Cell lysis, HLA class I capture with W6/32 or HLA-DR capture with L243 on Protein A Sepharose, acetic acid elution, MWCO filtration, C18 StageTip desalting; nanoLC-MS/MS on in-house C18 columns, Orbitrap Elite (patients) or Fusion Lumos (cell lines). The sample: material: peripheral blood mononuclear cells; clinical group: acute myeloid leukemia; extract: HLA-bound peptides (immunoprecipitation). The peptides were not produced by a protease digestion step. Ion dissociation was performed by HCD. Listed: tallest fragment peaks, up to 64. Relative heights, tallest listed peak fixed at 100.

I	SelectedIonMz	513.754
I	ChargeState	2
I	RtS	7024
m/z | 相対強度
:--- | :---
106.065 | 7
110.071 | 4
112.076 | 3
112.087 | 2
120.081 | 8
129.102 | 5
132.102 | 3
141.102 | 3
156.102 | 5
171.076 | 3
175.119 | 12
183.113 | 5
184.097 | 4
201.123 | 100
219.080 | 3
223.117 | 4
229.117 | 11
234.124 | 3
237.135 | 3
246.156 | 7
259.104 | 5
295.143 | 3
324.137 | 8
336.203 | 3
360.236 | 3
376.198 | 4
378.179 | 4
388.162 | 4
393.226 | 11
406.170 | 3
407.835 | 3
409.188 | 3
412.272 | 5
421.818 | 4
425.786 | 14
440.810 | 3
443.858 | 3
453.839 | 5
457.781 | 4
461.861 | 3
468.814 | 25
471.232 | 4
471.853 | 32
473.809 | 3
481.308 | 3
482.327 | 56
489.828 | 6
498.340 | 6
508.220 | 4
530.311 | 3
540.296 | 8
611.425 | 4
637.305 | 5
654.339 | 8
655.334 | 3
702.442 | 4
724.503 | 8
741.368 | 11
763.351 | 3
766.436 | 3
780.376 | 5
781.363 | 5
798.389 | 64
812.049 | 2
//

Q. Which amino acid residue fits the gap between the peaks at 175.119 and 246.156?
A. Gap 71.037: alanine (A), residue mass 71.037.

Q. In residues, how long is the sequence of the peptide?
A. The peptide has 9 residues.

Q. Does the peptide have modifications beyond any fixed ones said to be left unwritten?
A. Nope.

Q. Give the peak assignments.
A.
* 175.12 = y1+ +R
* 246.16 = y2+ +A
* 393.23 = y3+ +F
* 540.30 = y4+ +F
* 654.34 = y5+ +N
* 741.37 = y6+ +S
* 798.39 = y7+ +G
* 229.12 = b2+ +DL
* 781.36 = b7+
* 376.20 = y3-NH3+
* 637.31 = y5-NH3+
* 780.38 = y7-H2O+
* 763.35 = b7-H2O+
* 201.12 = a2+
* 259.10 = internal-GSN
* 295.14 = internal-FF
* 406.17 = internal-GSNF
* 409.19 = internal-NFF
* 112.09 = imm R-NH3
* 120.08 = imm F

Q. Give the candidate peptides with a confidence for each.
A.
1. DLGSNFFAR (99%)